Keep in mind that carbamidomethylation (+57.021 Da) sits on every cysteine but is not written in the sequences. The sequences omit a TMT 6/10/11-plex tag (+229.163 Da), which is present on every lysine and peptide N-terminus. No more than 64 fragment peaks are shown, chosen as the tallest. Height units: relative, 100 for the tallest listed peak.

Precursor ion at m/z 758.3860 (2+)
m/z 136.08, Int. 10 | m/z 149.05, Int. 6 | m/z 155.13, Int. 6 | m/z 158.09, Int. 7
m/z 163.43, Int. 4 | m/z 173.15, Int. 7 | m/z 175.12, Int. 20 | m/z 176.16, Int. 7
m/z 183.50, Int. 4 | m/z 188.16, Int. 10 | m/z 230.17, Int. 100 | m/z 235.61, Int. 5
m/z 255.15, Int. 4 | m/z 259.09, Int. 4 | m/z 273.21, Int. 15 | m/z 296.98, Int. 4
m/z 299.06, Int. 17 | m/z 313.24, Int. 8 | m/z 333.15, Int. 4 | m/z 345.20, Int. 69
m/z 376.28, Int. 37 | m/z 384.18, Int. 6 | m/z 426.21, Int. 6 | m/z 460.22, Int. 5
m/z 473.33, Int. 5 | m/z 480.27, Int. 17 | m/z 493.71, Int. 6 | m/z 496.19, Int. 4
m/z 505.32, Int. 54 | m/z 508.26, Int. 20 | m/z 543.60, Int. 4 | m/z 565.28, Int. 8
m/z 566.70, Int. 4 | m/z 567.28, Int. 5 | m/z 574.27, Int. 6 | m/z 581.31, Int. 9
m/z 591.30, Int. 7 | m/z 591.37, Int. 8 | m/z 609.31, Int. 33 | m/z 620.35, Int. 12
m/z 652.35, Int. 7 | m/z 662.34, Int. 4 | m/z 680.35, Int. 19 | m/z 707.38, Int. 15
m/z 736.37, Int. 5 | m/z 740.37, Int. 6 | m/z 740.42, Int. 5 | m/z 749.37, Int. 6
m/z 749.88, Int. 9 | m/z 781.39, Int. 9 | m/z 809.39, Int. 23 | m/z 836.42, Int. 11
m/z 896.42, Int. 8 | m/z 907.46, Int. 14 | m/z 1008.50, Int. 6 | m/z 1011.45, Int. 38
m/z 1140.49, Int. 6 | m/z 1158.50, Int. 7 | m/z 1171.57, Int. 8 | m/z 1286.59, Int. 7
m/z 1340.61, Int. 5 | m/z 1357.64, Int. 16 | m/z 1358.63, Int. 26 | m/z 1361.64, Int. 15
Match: DYTAESDEK
Chance of being right: 0.99
Elemental formula: C59[13C]8H104N12[15N]2O25
Calculated mass: 1514.7506 Da
Intensity explained: 65%
Bonds covered: 8 of 8
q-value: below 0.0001
Protein: Protein Aster-B (Gramd1b, Q80TI0)
Location: 725-733
Precursor neutral mass: 1514.757 Da
Peak labels: y1 (376.28); y2 (505.32); y3 (620.35); y4 (707.38); y5 (836.42); y6 (907.46); y7 (1008.50); y8 (1171.57); b1 (345.20); b2 (508.26); b3 (609.31); b4 (680.35); b5 (809.39); b6 (896.42); b7 (1011.45); b8 (1140.49); b3-H2O (591.30); b4-H2O (662.34); a2 (480.27); a3 (581.31); a4 (652.35); a5 (781.39); precursor-H2O^2 (749.37); imm(Y) (136.08); tag ion (230.17); precursor-H2O^2 isotope (749.88)

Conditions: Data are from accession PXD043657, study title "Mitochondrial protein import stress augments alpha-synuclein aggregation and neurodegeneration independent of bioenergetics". Sample species: Mus musculus. Mouse model of Parkinson disease expressing A53T alpha-synuclein was compared with the same model carrying a mild mitochondrial protein import clogger (Ant1 mutant). Detergent-insoluble fractions of spinal cord were analysed by TMT proteomics to find co-aggregating mitochondrial proteins. Experimental condition: material: spinal cord, Triton X-100 insoluble fraction; extract: 0.5% Triton X-100 insoluble fraction. The digesting enzyme was trypsin. The instrument was Orbitrap Fusion Lumos.